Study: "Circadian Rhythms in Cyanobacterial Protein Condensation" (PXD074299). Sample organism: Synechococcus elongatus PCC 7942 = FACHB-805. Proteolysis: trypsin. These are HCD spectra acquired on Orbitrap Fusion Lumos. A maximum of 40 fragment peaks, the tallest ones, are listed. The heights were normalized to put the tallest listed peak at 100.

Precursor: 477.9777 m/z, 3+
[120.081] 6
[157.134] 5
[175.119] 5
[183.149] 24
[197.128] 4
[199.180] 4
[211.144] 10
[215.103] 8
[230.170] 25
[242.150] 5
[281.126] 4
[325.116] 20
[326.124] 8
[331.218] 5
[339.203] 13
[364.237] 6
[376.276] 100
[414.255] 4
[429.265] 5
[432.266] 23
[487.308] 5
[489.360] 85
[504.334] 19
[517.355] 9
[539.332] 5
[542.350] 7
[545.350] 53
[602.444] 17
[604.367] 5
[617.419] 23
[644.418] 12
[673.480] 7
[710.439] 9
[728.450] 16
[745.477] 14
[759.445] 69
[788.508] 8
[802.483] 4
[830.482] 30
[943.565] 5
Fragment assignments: {"376.276": "y1 +K[+229.1629]", "489.360": "y2 +L", "602.444": "y3 +L", "673.480": "y4 +A", "788.508": "y5 +D", "331.218": "b1 +[+229.1629]-T", "432.266": "b2 +T", "545.350": "b3 +L", "644.418": "b4 +V", "759.445": "b5 +D", "830.482": "b6 +A", "943.565": "b7 +L", "542.350": "y8-H2O^2+", "414.255": "b2-H2O", "517.355": "a3", "802.483": "a6", "215.103": "int VD", "230.170": "cleaved tag"}
Proposed peptide: [+229.1629]-TTLVDALLK[+229.1629]
Assignment confidence: confident, 99%
Modified residues: a TMT 6/10/11-plex tag on the N-terminus and a TMT 6/10/11-plex tag on K9; Monoisotopic mass: 1430.9114 Da; Error: -0.1 ppm; Explained intensity: 69%; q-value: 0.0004